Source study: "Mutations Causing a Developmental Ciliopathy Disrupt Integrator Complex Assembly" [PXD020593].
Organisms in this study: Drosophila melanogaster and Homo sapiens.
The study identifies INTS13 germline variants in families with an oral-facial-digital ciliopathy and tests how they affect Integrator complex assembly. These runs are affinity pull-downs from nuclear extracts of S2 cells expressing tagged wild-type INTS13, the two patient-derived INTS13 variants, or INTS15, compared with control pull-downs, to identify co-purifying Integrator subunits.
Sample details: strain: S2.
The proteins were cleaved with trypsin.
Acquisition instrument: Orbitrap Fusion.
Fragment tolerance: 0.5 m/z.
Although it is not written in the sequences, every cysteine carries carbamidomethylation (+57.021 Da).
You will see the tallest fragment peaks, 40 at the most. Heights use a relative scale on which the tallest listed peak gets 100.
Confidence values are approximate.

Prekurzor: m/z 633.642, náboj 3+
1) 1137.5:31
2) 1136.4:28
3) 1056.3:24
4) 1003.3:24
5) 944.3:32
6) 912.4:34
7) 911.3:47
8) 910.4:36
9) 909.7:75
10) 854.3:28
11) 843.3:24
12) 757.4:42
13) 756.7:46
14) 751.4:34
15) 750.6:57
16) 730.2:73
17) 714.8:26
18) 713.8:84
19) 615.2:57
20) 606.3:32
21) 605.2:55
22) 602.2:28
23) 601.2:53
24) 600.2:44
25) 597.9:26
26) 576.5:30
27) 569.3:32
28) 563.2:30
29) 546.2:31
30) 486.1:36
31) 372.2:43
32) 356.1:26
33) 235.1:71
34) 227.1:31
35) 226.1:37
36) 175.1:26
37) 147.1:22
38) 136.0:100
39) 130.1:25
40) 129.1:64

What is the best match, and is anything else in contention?
  AKGQTNPEETLEDNPQK: secure

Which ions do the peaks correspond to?
b3 2+ or y1-H2O 129.1; y1 147.1; y3 372.2; y4 or b5 486.1; b11-H2O 2+ or b11-NH3 2+ 576.5; b6 600.2; y5 601.2; y5 isotope 602.2; y6 730.2; y7 843.3; y8 944.3; b10 1056.3